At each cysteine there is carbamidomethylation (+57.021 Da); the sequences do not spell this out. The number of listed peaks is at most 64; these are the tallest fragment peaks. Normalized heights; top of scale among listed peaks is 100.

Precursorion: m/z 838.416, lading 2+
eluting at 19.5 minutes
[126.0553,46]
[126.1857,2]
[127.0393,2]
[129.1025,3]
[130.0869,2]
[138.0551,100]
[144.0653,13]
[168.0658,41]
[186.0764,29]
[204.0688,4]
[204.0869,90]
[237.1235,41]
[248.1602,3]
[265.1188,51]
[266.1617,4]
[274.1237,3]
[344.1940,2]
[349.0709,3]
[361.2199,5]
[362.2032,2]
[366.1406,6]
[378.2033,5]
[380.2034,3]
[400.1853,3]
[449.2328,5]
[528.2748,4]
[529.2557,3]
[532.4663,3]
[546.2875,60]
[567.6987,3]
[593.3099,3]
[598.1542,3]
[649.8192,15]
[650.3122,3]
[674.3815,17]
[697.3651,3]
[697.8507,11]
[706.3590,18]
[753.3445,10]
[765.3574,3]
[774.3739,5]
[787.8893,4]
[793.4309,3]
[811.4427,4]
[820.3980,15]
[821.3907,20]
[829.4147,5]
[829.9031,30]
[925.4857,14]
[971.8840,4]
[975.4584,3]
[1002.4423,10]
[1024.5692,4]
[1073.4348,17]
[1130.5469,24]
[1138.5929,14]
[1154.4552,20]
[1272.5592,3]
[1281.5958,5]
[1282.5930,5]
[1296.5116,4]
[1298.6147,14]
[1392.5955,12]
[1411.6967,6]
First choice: TYICNVNHKPSNTK
Est. probability: 0.99
PTMs: only the fixed ones
Molecular formula: C71H114N22O23S
Monoisotopic mass: 1674.8148 Da
Share of listed intensity explained: 46%
Cleavages seen: 13 of 13
Measured neutral mass: 1674.817 Da
Order not shown by the fragments: none
Fragment ions:
  129.1025 y1-H2O
  130.0869 y1-NH3
  237.1235 a2
  248.1602 y2
  265.1188 b2
  266.1617 int. HK
  274.1237 int. IC
  344.1940 y3-H2O
  362.2032 y3
  378.2033 b3
  380.2034 int. NHK
  400.1853 int. PSNT
  449.2328 y4
  528.2748 y5-H2O
  529.2557 y5-NH3
  546.2875 y5
  649.8192 y11++
  674.3815 y6
  697.3651 y12-H2O++
  697.8507 y12-NH3++
  706.3590 y12++
  765.3574 b13++
  787.8893 y13++
  793.4309 y7-H2O
  811.4427 y7
  829.4147 p-H2O++
  829.9031 p-NH3++
  925.4857 y8
  1002.4423 b8
  1024.5692 y9
  1130.5469 b9
  1138.5929 y10
  1281.5958 y11-NH3
  1282.5930 y11-NH3 M+1
  1298.6147 y11
  1411.6967 y12

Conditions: The sample was taken from Homo sapiens. Recorded for this sample: material: serum antibodies; clinical group: pemphigus; extract: desmoglein affinity column unbound fraction; method: LC-MS/MS, Q Exactive Plus. MS2 fragmentation method: HCD.